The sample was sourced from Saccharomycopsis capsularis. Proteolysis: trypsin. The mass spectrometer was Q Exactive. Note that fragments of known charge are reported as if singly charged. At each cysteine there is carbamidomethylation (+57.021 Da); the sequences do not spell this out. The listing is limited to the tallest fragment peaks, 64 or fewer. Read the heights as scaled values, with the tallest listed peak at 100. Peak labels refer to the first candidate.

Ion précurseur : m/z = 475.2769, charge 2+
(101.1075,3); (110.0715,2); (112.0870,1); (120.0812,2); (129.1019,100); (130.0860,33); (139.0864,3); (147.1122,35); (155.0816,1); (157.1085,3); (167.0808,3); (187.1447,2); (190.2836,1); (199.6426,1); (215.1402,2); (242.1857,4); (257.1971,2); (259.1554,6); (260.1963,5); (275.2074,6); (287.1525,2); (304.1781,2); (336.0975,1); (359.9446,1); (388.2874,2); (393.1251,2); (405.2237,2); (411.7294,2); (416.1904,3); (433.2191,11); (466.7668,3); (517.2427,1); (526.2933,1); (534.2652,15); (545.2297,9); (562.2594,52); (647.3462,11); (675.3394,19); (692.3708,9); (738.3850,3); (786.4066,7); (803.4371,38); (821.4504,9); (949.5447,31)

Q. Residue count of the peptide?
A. Residues: 7.

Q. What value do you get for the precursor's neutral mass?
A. 948.539 Da = 2 × (m/z − 1.00728).

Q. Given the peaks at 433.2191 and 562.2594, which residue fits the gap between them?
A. The observed gap, 129.0403, agrees with the residue mass of glutamate (E), 129.0426.

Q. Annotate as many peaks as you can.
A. 101.11 (immonium K); 112.09 (immonium R-NH3); 120.08 (immonium F); 129.10 (y1-H2O); 130.09 (y1-NH3); 147.11 (y1); 242.19 (int IK); 257.20 (y2-H2O); 275.21 (y2); 287.15 (b2-NH3); 304.18 (b2); 388.29 (y3); 405.22 (a3); 416.19 (b3-NH3); 433.22 (b3); 466.77 (prec-NH3²⁺); 534.27 (a4); 545.23 (b4-NH3); 562.26 (b4); 647.35 (a5); 675.34 (b5); 786.41 (b6-NH3); 803.44 (b6); 949.54 (prec)

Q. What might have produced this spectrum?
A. RFEEIKK [99%]